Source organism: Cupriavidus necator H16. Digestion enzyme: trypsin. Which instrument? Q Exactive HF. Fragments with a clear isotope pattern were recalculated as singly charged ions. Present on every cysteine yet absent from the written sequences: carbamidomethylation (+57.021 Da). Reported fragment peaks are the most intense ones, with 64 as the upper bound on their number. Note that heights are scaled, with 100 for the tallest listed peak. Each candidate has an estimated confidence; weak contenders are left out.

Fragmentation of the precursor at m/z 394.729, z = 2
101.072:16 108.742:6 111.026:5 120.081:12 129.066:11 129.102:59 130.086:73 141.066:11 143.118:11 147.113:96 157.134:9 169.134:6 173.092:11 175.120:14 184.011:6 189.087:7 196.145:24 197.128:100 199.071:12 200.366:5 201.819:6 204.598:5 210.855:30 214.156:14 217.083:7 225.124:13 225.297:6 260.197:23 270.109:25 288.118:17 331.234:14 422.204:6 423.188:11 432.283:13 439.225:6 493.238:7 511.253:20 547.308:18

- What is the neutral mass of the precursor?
  M = (m/z − 1.00728) × 2 = 787.443 Da.

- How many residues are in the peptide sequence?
  It contains 7 residues.

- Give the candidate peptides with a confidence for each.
    QLDTAIK | firm, 98%

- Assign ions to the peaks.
  101.072 a1, 129.102 y1-18, 130.086 y1-17, 147.113 y1, 173.092 TA internal, 189.087 DT-28 internal, 199.071 DT-18 internal, 214.156 a2, 217.083 DT internal, 225.124 b2-17, 260.197 y2, 270.109 DTA-18 internal, 288.118 DTA internal, 331.234 y3, 432.283 y4, 511.253 b5-18, 547.308 y5